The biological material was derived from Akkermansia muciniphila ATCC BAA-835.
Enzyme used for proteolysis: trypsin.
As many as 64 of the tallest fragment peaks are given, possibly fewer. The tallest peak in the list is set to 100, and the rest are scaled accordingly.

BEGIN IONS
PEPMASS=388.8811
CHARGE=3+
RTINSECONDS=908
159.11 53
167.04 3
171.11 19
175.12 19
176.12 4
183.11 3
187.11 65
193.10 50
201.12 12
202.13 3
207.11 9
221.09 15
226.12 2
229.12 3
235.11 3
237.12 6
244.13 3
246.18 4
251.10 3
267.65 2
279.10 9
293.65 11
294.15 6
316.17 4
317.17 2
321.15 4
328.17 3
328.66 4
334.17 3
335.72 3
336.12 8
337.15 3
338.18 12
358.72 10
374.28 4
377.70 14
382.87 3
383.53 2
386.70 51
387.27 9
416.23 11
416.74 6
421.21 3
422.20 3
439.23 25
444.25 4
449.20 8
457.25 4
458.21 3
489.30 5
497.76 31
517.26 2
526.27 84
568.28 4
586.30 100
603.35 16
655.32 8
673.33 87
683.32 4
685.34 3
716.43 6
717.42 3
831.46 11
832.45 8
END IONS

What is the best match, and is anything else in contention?
LGYDINDKVK [99%]

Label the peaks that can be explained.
[(171.11, "b2"), (334.17, "b3"), (336.12, "internal-GYD"), (358.72, "y6^2+"), (374.28, "y3"), (416.23, "y7^2+"), (421.21, "a4"), (449.20, "b4"), (489.30, "y4"), (497.76, "y8^2+"), (526.27, "y9^2+"), (603.35, "y5"), (716.43, "y6"), (831.46, "y7")]

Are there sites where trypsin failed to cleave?
Cleavage was missed after K8, for a total of 1.

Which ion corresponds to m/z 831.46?
m/z 831.46 is labelled y7, which refers to the last 7 residues (DINDKVK), charge 1+.

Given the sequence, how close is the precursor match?
Calculation gives m/z 388.8802, hence an error of +2.4 ppm.